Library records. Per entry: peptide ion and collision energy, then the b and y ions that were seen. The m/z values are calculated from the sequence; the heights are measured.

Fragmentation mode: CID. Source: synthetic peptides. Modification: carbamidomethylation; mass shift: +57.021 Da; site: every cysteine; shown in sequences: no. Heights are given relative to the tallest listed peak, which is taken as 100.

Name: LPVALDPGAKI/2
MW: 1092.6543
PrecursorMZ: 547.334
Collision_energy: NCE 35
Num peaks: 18
211.144 4 b2
260.197 2 y2
310.213 5 b3
381.250 7 b4
442.266 5 y9++
481.787 4 b10++
485.308 100 y5
490.792 54 y10++
494.334 17 b5
600.335 8 y6
609.361 67 b6
713.419 13 y7
763.435 1 b8
784.456 20 y8
834.472 14 b9
883.525 18 y9
962.567 3 b10
980.578 2 y10

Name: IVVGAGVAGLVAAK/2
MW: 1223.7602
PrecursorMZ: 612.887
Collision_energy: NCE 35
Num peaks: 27
213.160 14 b2
218.150 4 y2
289.187 11 y3
312.228 7 b3
369.250 4 b4
388.255 12 y4
428.766 2 y10++
440.287 19 b5
457.277 1 y11++
497.308 15 b6
501.340 6 y5
506.811 100 y12++
556.345 4 y13++
558.361 60 y6
596.377 24 b7
629.398 62 y7
667.414 32 b8
724.435 7 b9
728.466 16 y8
785.488 69 y9
837.519 12 b10
856.525 16 y10
913.547 50 y11
936.588 18 b11
1007.625 8 b12
1012.615 55 y12
1078.662 7 b13

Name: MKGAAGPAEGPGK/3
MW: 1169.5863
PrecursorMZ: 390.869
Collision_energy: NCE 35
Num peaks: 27
147.113 2 y1
204.134 3 y2
230.123 1 b5++
244.129 6 y5++
258.634 3 b6++
260.143 4 b2
301.187 7 y3
307.160 18 b7++
317.164 1 b3
328.174 100 y7++
342.679 26 b8++
356.685 24 y8++
358.208 37 y4
407.200 17 b9++
427.722 2 y10++
435.711 10 b10++
456.233 9 y11++
459.238 11 b5
484.237 3 b11++
487.251 42 y5
512.748 5 b12++
516.260 35 b6
520.280 30 y12++
558.288 22 y6
655.341 7 y7
684.350 5 b8
712.362 1 y8

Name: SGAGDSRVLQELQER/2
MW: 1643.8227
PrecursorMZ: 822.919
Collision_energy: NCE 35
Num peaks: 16
545.304 10 y4
585.833 1 y9++
629.349 100 y10++
631.279 3 b7
674.347 3 y5
730.348 1 b8
750.892 2 y13++
802.405 5 y6
843.432 2 b9
915.489 7 y7
971.490 3 b10
1014.558 7 y8
1100.533 9 b11
1213.617 3 b12
1341.676 2 b13
1470.718 6 b14

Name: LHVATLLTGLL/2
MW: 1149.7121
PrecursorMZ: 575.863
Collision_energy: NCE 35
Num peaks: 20
245.186 5 y2
251.150 2 b2
302.207 5 y3
350.219 2 b3
403.255 17 y4
421.256 3 b4
425.263 2 b8++
453.774 31 b9++
510.316 100 b10++
516.339 12 y5
519.321 5 y10++
522.303 7 b5
629.423 5 y6
635.388 11 b6
730.471 3 y7
748.472 28 b7
801.508 1 y8
849.519 19 b8
906.541 46 b9
1019.625 16 b10

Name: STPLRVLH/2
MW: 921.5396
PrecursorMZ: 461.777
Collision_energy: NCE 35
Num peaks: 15
156.077 8 y1
189.087 4 b2
269.161 2 y2
286.140 1 b3
367.737 100 y6++
368.229 32 y3
384.242 1 b7++
399.224 3 b4
418.261 12 y7++
524.330 4 y4
555.325 2 b5
637.414 4 y5
654.393 2 b6
734.467 25 y6
767.477 19 b7

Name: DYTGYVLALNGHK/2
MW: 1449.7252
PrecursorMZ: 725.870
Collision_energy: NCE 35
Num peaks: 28
279.098 6 b2
284.172 2 y2
320.182 1 y6++
341.193 5 y3
380.145 6 b3
426.259 1 y8++
437.167 8 b4
455.236 21 y4
507.790 4 y9++
536.301 20 y10++
568.320 35 y5
586.825 67 y11++
600.230 23 b5
639.357 77 y6
652.817 3 b12++
668.356 24 y12++
699.298 28 b6
752.441 100 y7
812.383 18 b7
851.510 84 y8
883.420 17 b8
996.504 13 b9
1014.573 23 y9
1071.595 37 y10
1110.547 2 b10
1167.568 3 b11
1172.642 16 y11
1304.627 9 b12

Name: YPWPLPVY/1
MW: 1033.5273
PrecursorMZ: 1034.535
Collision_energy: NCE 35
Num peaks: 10
378.202 77 y3
447.203 17 b3
491.286 9 y4
544.255 9 b4
588.339 100 y5
657.340 98 b5
754.392 5 b6
774.419 94 y6
853.461 94 b7
871.471 17 y7

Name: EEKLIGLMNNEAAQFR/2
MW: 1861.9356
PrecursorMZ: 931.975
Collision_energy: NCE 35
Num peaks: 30
322.187 6 y2
387.187 3 b3
450.246 10 y3
500.271 19 b4
521.283 11 y4
592.320 17 y5
613.356 19 b5
636.319 2 b11++
670.377 3 b6
707.356 2 b13++
721.363 8 y6
738.885 3 y13++
783.461 6 b7
802.932 25 y14++
835.406 11 y7
867.454 21 y15++
914.502 48 b8
949.449 30 y8
1028.544 3 b9
1080.489 43 y9
1142.587 3 b10
1193.573 16 y10
1250.595 100 y11
1271.630 6 b11
1342.667 5 b12
1363.679 32 y12
1413.704 3 b13
1476.763 11 y13
1541.763 3 b14
1688.831 2 b15